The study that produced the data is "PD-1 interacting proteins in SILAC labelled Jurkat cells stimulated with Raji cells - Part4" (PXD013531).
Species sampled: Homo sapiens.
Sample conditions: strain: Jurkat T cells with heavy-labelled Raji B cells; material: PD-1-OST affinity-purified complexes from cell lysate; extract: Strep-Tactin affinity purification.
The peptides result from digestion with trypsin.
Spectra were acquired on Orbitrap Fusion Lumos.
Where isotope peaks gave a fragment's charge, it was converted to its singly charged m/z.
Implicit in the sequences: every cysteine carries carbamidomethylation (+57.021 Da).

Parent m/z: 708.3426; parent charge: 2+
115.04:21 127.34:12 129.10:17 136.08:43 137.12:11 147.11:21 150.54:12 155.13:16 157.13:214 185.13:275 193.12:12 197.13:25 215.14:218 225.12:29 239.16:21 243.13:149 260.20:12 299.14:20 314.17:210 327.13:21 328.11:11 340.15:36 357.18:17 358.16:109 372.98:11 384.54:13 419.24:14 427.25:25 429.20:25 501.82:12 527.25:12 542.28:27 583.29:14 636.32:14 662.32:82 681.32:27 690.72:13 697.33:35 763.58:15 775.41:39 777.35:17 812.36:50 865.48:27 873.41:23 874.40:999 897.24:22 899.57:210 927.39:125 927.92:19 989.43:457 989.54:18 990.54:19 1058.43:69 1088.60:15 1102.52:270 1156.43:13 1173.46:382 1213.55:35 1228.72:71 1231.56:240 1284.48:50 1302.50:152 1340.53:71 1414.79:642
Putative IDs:
  ALELDPDNETYK(+8) (prob. 99%)
Modifications: a heavy SILAC label on K12; Molecular formula: C55[13C]6H94N12[15N]2O24; Theoretical neutral mass: 1414.6707 Da; Error: -0.1 ppm; Share of listed intensity explained: 59%; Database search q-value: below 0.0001; From protein: Small glutamine-rich tetratricopeptide repeat-containing protein alpha (SGTA, O43765); Organism: Homo sapiens; Observed mass: 1414.671 Da; Order taken from the database: A1-L2, N8-E9, T10-Y11
Annotated peaks:
136.08  imm. Y
137.12  y1-H2O+
155.13  y1+
157.13  a2+
185.13  b2+
215.14  internal LE-CO
225.12  internal LE-H2O
243.13  internal LE
314.17  b3+
328.11  internal DPD
340.15  internal ELD-H2O
358.16  internal ELD
419.24  y3+
427.25  b4+
429.20  y7-NH3++
542.28  b5+
662.32  y5+
777.35  y6+
874.40  y7+
989.43  y8+
1102.52  y9+
1213.55  y10-H2O+
1231.56  y10+